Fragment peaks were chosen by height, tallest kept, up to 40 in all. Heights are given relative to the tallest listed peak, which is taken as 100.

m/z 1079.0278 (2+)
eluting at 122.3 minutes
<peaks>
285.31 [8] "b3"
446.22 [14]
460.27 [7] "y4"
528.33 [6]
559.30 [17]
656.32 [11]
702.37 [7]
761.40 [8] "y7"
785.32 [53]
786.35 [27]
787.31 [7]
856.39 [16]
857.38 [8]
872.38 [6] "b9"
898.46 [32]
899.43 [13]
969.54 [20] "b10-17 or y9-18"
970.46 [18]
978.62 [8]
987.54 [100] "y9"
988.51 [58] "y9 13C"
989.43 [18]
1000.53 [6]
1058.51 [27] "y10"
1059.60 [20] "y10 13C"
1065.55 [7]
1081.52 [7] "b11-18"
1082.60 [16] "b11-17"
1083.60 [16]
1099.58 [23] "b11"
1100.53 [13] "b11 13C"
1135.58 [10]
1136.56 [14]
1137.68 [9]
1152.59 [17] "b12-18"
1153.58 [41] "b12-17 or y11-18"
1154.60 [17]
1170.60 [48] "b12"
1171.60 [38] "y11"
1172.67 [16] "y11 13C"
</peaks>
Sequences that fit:
1. GINLSSGDQNLAPEIGMQEIA - 90%
Modifications: none
Formula: C90H149N25O34S
Monoisotopic mass: 2156.0419 Da
Share of listed intensity explained: 59%
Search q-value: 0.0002
Protein match: Protein SON (SON, P18583)
Protein's organism: Homo sapiens
Precursor neutral mass: 2156.041 Da

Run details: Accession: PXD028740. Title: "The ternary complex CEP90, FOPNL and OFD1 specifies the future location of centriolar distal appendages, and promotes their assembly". Taxonomy: Homo sapiens. Sample details: strain: HEK293 Flp-In T-REx; material: centrosome-nucleus complexes; extract: streptavidin pull-down (BioID). Protease for the digest: trypsin. Recorded with CID fragmentation (instrument: Orbitrap Fusion). Fragment tolerance: 0.5 m/z.